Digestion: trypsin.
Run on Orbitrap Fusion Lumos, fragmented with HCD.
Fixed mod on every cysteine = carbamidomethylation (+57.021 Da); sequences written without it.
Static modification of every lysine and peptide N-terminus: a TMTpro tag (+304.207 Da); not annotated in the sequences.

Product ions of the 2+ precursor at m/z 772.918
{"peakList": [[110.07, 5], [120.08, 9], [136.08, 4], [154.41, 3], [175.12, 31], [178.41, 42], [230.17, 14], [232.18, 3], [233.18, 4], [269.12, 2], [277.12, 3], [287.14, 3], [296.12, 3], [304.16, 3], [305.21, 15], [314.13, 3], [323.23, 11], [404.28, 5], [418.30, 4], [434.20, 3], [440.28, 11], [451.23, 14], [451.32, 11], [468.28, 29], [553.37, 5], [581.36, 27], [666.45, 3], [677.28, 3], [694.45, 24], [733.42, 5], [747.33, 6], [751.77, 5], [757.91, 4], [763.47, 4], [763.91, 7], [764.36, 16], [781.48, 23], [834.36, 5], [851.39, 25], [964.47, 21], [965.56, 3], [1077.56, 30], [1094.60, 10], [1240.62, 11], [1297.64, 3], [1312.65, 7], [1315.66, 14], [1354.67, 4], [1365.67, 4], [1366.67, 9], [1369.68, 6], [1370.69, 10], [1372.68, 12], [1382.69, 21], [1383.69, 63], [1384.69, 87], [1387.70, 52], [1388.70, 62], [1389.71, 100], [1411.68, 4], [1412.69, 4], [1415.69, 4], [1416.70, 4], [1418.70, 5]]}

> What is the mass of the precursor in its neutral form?
Multiplying (m/z − 1.00728) by 2 gives a neutral mass of 1543.821 Da.

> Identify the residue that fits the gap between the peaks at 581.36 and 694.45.
That is a gap of 113.09, so it matches leucine or isoleucine (L/I) (residue mass 113.08).

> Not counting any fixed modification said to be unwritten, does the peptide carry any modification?
Nope.

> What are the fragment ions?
{"y1": 175.12, "y2": 304.16, "y3": 451.23, "y6": 764.36, "y7": 851.39, "y8": 964.47, "y9": 1077.56, "b1": 468.28, "b2": 581.36, "b3": 694.45, "b4": 781.48, "b6": 965.56, "b7": 1094.60, "y2-NH3": 287.14, "y3-NH3": 434.20, "y6-NH3": 747.33, "y7-NH3": 834.36, "b4-H2O": 763.47, "a1": 440.28, "a2": 553.37, "a3": 666.45, "parent-H2O++": 763.91, "internal PSE-H2O": 296.12, "internal PSE": 314.13, "imm F": 120.08, "imm Y": 136.08, "cleaved tag": 305.21}

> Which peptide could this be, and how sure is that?
YLISPSEFER
ID confidence: 99%

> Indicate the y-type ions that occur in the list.
y1, y2, y3, y6, y7, y8 and y9.

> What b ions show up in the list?
b1, b2, b3, b4, b6 and b7.

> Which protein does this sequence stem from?
Lethal(2) giant larvae protein homolog 1 (LLGL1, Q15334), residues 925 to 934 (other genes whose proteins hold it: 1).